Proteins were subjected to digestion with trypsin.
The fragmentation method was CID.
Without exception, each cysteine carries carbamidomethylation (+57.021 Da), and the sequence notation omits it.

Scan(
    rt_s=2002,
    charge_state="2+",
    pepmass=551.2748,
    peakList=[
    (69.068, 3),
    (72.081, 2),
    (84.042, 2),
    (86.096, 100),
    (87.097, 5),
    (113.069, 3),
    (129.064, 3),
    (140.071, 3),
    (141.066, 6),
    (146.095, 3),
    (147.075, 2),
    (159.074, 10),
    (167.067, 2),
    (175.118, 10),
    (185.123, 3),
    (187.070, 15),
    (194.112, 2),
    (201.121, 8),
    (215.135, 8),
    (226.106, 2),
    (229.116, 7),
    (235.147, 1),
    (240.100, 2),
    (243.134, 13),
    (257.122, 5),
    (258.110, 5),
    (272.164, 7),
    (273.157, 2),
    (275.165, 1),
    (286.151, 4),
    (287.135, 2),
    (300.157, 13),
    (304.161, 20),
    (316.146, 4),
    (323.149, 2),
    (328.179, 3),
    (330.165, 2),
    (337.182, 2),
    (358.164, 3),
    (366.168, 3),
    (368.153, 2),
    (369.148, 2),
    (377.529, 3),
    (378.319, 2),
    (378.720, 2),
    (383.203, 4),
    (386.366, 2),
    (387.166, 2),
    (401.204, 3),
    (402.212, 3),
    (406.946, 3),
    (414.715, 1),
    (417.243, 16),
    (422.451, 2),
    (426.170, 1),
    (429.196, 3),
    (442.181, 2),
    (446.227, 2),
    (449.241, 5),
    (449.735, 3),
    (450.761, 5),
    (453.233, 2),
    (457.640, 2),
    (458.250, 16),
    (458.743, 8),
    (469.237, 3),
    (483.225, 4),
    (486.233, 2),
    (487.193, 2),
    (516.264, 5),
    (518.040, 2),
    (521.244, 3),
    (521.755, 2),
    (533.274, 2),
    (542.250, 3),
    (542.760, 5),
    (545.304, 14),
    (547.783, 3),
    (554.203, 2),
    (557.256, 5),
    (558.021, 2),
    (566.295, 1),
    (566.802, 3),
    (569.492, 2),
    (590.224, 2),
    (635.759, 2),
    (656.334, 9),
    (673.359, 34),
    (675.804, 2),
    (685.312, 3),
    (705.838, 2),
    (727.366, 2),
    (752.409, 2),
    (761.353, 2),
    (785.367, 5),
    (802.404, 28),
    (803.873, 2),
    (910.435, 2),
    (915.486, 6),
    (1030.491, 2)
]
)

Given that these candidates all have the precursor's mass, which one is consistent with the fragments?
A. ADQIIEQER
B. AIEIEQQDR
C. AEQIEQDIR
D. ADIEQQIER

Answer: D

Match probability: 0.90
Identified fragments:
86.096 → L/I immonium
159.074 → a2
175.118 → y1
187.070 → b2
201.121 → int DI-CO
229.116 → int DI
243.134 → int IE
257.122 → int QQ
258.110 → int EQ
272.164 → a3
273.157 → y4++
286.151 → y2-H2O
287.135 → y2-NH3
300.157 → b3
304.161 → y2
328.179 → y5-H2O++
337.182 → y5++
401.204 → a4
417.243 → y3
429.196 → b4
449.241 → y7-H2O++
449.735 → y7-NH3++
458.250 → y7++
542.760 → precursor-NH3++
545.304 → y4
557.256 → b5
656.334 → y5-NH3
673.359 → y5
685.312 → b6
785.367 → y6-NH3
802.404 → y6
915.486 → y7